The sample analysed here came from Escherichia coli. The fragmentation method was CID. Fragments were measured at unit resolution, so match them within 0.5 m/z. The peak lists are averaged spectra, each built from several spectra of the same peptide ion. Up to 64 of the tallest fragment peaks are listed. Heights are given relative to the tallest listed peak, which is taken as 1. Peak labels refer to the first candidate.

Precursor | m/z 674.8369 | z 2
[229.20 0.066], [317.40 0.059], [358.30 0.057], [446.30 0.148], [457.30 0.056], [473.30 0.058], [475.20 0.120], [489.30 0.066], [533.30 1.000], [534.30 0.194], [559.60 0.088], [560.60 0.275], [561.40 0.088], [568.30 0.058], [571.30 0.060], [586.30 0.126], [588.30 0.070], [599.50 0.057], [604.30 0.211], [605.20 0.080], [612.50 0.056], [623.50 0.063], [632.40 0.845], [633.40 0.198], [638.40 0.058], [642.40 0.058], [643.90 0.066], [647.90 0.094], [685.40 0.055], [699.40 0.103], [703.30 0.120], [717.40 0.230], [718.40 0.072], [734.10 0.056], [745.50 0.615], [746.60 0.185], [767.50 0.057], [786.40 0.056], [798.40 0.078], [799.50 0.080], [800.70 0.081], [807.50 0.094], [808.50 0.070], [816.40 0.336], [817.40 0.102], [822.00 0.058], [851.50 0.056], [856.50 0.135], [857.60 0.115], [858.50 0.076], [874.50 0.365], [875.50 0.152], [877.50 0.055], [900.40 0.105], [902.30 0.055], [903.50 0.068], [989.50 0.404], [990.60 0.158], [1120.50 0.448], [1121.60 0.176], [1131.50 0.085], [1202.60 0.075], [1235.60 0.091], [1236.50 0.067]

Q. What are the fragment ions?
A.
* 446.30 = y4
* 533.30 = y5 +S
* 632.40 = y6 +V
* 745.50 = y7 +L
* 874.50 = y8 +E
* 989.50 = y9 +D
* 1120.50 = y10 +M
* 1235.60 = y11 +D
* 229.20 = b2 +LD
* 475.20 = b4 +MD
* 604.30 = b5 +E
* 717.40 = b6 +L
* 816.40 = b7 +V
* 903.50 = b8 +S
* 1131.50 = b10 +EV
* 1202.60 = b11 +A
* 856.50 = y8-H2O
* 457.30 = b4-H2O
* 586.30 = b5-H2O
* 699.40 = b6-H2O
* 798.40 = b7-H2O
* 534.30 = y5 isotope
* 605.20 = b5 isotope
* 633.40 = y6 isotope
* 718.40 = b6 isotope
* 746.60 = y7 isotope
* 817.40 = b7 isotope
* 875.50 = y8 isotope
* 990.60 = y9 isotope
* 1121.60 = y10 isotope
* 1236.50 = y11 isotope

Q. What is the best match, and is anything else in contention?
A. LDMDELVSEVAK (prob. 0.99)

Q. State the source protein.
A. Formate hydrogenlyase transcriptional activator FhlA (fhlA, P19323), residues 201 to 212.

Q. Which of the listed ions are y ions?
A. y4, y5, y6, y7, y8, y9, y10 and y11.